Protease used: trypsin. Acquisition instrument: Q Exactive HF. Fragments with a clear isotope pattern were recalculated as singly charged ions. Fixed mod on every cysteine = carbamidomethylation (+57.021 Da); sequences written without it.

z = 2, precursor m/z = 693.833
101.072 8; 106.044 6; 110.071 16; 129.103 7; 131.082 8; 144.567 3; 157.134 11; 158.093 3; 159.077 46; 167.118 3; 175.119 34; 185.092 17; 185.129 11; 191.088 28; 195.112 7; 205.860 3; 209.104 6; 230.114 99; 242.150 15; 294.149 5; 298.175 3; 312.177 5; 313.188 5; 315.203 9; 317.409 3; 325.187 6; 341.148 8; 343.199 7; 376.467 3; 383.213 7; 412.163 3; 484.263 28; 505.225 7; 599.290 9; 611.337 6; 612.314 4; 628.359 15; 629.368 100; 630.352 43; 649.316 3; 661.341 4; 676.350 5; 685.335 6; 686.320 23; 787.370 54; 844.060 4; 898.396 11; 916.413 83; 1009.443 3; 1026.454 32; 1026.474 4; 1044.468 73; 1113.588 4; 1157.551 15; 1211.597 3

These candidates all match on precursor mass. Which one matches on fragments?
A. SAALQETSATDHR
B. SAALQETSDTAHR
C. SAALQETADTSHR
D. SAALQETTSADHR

The answer is B. Ion matches (b and y): 11 for A, 13 for B, 10 for C and 10 for D.

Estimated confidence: firm, 99%
Peak annotations: 230.11 b3, 916.41 y8, 1044.47 y9, 787.37 y7, 159.08 b2, 175.12 y1, 1026.45 y9-H2O, 484.26 y4, 686.32 y6, 110.07 imm. H, 1157.55 y10, 242.15 internal LQ, 898.40 y8-H2O, 157.13 internal AL-CO, 185.13 internal AL, 315.20 a4, 599.29 y5, 131.08 a2, 101.07 imm. Q, 383.21 y3, 343.20 b4, 209.10 internal AH, 325.19 b4-H2O, 313.19 internal ALQ, 312.18 y2, 158.09 y1-NH3